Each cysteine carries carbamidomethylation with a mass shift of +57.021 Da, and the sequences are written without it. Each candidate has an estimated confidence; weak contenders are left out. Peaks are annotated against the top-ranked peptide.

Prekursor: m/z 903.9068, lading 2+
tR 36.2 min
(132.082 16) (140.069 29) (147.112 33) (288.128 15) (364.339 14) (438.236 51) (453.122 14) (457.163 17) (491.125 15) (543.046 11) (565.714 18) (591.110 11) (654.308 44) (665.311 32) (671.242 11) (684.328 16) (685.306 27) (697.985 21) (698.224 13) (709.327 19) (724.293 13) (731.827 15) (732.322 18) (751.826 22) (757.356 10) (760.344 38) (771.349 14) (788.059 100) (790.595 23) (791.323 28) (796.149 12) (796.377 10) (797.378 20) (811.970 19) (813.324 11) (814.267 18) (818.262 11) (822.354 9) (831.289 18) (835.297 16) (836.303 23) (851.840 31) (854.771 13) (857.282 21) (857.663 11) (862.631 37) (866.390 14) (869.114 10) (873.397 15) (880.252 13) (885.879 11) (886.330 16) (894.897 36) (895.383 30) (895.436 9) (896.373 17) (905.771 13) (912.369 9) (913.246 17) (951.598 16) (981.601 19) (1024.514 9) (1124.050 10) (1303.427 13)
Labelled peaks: {"y1+ +K": 147.11, "y4+ +GSF": 438.24, "y6+ +TD": 654.31, "y8+ +AA": 796.38, "y9+ +V": 895.44, "y15++": 731.83, "y16++ +G": 760.34, "b9+": 912.37, "y14-H2O++": 665.31, "y16-NH3++": 751.83, "b17-NH3++": 822.35, "p-H2O++": 894.90, "p-NH3++": 895.38}
Peptide call: WTGN[+0.9840]GGSHNVAATDGSFK (45%) / WTGNGGSHN[+0.9840]VAATDGSFK (20%)
These differ only in where the modification sits.

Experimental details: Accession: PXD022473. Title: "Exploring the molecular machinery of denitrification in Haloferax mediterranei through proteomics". This one is from Haloferax mediterranei ATCC 33500. Sample details: strain: R-4 (ATCC 33500); material: membrane fraction (detergent micelles); genotype: wild type; treatment: anaerobic with 50 mM nitrate (denitrifying); time: 6 days anaerobic incubation; medium: 20% salt water with 0.5% yeast extract; extract: Triton X-100 solubilised membrane proteins; method: reversed-phase peptide LC, positive ESI QTOF, Auto MS/MS. Enzymatic digestion was performed using trypsin. Fragmentation: CID.